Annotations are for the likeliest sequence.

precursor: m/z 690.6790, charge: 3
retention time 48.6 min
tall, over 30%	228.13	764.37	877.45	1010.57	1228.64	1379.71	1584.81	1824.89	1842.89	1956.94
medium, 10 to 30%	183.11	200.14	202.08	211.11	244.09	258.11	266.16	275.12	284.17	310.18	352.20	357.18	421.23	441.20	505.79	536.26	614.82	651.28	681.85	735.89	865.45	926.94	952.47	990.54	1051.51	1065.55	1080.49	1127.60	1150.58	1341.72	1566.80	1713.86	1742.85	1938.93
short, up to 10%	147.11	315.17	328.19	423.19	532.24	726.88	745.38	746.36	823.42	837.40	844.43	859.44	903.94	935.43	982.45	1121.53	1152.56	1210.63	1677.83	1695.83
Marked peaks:
- 147.11: y1+
- 200.14: a2+
- 211.11: b2-NH3+
- 228.13: b2+
- 244.09: internal NE
- 266.16: y2-H2O+
- 275.12: internal HH
- 284.17: y2+
- 352.20: internal ITH
- 357.18: b3+
- 421.23: y3+
- 532.24: b9-NH3++
- 536.26: y4+
- 614.82: y10++
- 651.28: y5+
- 726.88: y12-H2O++
- 735.89: y12++
- 746.36: y6-H2O+
- 764.37: y6+
- 859.44: y7-H2O+
- 877.45: y7+
- 990.54: y8+
- 1080.49: b9+
- 1127.60: y9+
- 1210.63: y10-H2O+
- 1228.64: y10+
- 1341.72: y11+
- 1566.80: y13-H2O+
- 1584.81: y13+
- 1695.83: y14-H2O+
- 1713.86: y14+
- 1824.89: y15-H2O+
- 1842.89: y15+
- 1938.93: y16-H2O+
- 1956.94: y16+
Peptide call: LNEENEITHIILDDHHK
Estimated confidence: confident
Other candidates: none in contention
Error: -1.3 ppm; Backbone bonds with an ion: 16 of 16; From protein: Putative zinc metalloprotease SAV1262 (SAV1262, P63332); Organism: Staphylococcus aureus; Order taken from the database: none

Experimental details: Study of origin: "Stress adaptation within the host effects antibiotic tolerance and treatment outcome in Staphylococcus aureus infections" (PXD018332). The material is from Staphylococcus aureus. Recorded for this sample: extract: insoluble protein fraction, trypsin digest. The peptides result from digestion with trypsin. MS/MS acquired on Q Exactive.